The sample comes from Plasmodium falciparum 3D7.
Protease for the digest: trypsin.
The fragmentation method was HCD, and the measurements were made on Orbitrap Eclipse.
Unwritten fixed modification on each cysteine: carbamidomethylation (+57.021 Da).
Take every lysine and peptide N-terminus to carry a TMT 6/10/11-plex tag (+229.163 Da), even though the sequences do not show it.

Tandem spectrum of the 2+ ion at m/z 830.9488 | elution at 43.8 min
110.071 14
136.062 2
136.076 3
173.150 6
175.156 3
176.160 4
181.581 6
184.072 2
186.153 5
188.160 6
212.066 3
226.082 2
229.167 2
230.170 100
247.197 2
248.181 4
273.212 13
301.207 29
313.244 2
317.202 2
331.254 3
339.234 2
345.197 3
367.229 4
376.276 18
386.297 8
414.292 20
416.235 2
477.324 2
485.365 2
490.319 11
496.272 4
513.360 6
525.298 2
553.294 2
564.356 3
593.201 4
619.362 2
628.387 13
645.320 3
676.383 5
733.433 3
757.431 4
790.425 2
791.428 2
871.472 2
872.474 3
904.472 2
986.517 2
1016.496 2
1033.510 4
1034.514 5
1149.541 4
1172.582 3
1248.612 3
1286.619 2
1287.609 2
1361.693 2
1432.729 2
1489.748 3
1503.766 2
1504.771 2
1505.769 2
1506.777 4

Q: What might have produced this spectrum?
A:
1. ALVDENNGENK (99%)

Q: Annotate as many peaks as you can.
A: tag ion = 230.170, a1 = 273.212, b1 = 301.207, y1 = 376.276, a2 = 386.297, b2 = 414.292, a3 = 485.365, y2 = 490.319, b3 = 513.360, y3 = 619.362, b4 = 628.387, y4 = 676.383, b5 = 757.431, y5 = 790.425, y5 isotope = 791.428, b6 = 871.472, y6 = 904.472, y7 = 1033.510

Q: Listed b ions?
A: b1, b2, b3, b4, b5 and b6.

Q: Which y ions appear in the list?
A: y1, y2, y3, y4, y5, y6 and y7.

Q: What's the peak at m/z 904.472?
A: Identity of m/z 904.472: y6 - the last 6 residues (NNGENK), charge 1+.